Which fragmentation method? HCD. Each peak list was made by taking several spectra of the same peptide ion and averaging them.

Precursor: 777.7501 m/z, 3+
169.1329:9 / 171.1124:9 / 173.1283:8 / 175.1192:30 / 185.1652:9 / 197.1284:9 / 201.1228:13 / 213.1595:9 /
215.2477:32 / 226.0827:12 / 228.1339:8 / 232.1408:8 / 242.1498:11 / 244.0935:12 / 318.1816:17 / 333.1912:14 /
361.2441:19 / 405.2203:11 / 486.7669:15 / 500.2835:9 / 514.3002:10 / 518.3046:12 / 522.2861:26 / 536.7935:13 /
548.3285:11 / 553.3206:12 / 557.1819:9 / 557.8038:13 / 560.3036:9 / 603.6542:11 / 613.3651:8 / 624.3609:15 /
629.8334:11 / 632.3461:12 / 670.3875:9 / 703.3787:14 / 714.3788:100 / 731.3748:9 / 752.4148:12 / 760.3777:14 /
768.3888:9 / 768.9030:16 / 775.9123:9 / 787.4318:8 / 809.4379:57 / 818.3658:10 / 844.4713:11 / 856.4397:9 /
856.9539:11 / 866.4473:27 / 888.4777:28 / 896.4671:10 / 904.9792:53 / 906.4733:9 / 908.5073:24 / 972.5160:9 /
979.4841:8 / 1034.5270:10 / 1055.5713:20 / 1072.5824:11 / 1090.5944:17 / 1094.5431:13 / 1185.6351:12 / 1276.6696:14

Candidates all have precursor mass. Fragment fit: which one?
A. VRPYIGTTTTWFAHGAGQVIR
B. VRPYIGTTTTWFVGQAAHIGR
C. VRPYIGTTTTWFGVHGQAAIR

B, sequence VRPYIGTTTTWFVGQAAHIGR. Matched b and y ions: 7 for A, 11 for B and 8 for C.

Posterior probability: 99%
Interpreted peaks: y1 (175.1192) | y2 (232.1408) | y5 (553.3206) | y6 (624.3609) | y7 (752.4148) | y8 (809.4379) | y8(2+) (405.2203) | y9 (908.5073) | y10 (1055.5713) | b10 (1090.5944) | b11 (1276.6696) | b9-17 (972.5160) | b9-17(2+) (486.7669) | b10-18 (1072.5824) | b10-18(2+) (536.7935) | b11-18(2+) (629.8334)